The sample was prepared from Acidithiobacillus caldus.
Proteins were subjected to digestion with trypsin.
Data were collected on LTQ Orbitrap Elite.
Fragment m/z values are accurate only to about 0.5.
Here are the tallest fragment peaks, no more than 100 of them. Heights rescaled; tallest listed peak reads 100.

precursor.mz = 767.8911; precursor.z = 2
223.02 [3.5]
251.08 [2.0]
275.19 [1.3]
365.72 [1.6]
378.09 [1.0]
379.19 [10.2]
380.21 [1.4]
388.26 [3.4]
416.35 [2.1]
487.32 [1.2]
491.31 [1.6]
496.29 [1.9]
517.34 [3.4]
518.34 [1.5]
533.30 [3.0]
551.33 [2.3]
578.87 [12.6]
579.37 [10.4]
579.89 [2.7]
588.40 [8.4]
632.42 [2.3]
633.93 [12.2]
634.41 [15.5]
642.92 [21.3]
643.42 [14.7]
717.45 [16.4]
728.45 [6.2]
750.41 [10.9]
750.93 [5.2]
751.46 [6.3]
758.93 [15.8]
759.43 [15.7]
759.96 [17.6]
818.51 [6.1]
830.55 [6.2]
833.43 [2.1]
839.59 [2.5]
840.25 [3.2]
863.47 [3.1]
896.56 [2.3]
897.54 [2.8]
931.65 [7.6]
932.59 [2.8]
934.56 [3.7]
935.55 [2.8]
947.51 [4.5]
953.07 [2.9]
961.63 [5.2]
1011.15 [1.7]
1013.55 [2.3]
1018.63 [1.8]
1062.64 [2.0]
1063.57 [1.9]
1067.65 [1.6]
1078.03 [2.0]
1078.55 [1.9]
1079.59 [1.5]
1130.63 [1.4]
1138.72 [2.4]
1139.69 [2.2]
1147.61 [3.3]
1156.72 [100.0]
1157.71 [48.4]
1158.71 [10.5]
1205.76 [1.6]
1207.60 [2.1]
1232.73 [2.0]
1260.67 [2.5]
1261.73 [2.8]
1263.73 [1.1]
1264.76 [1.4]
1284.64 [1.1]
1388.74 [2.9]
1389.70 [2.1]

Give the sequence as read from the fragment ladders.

Converting the precursor at m/z 767.8911 (2+) to neutral mass gives 1533.768 Da.

y-ion ladder, read starting at the C-terminus, from H2O plus a proton (19.018):
y 388.26: +369.24 = a stretch that the mass alone does not identify
y 517.34: +129.08 = E
y 588.40: +71.06 = A
y 717.45: +129.05 = E
y 830.55: +113.10 = L/I
y 931.65: +101.10 = T
y 1156.72: +225.07 = perhaps K/Q + P (order unknown)
Intact peptide (MH+) less the final y ion: 378.05 = a stretch that the mass alone does not identify

b series, read from the N-terminus, beginning at a proton (1.007):
b 379.19: +378.18 = a stretch that the mass alone does not identify
b 818.51: +439.32 = a stretch that the mass alone does not identify
b 947.51: +129.00 = E
b 1147.61: +200.10 = perhaps A + E, or L/I + S, or T + V (order unknown)
b 1260.67: +113.06 = L/I
b 1388.74: +128.07 = K/Q
From the last b ion to the whole peptide (MH+, less water): 128.02 = K/Q

What the steps support is <gap 378.18><gap 225.07>TLEAEL(K/Q)(K/Q); they leave the rest open. Each L may be isoleucine.

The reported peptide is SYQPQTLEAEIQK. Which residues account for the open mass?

Gap 378.18 -> SYQ (378.154)
Gap 225.07 -> PQ (225.111)
The peptide's calculated mass is 1533.767 Da.

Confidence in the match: confident, 99%
Fragment matches:
ion	m/z
y10	1156.72
y10 iso1	1157.71
y11(2+)	642.92
y6	717.45
precursor-H2O(2+)	758.93
y10(2+)	578.87
y11-H2O(2+)	633.93
b3	379.19
y5	588.40
y8	931.65
y7	830.55
b7	818.51
b8	947.51
y4	517.34
y3	388.26
b10	1147.61
b12	1388.74
y8 iso1	932.59
b11	1260.67
y10-H2O	1138.72
b12 iso1	1389.70
a11	1232.73
y4 iso1	518.34
b3 iso1	380.21